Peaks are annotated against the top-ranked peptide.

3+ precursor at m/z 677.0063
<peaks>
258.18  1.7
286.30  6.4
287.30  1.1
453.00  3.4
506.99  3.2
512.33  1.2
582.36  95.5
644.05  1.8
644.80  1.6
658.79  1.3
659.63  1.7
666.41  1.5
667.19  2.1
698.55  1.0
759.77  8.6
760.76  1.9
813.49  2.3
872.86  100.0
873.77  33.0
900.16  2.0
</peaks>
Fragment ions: {"y14^2+": 759.77, "y14^3+": 506.99, "y16^2+": 872.86, "b10^2+ or y16^3+": 582.36}
Proposed peptide: VWPEPPEEKAPAPAPEER
Confidence in the match: 60%

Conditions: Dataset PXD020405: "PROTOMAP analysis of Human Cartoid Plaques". The sample originates from Homo sapiens. Experimental condition: material: carotid atherosclerotic plaque tissue; clinical group: carotid atherosclerosis; method: SDS-PAGE in-gel tryptic digest, label-free LC-MS/MS; fraction: gel band 2. Enzyme used for proteolysis: trypsin. Acquired with CID fragmentation. Fragment tolerance: 0.5 m/z.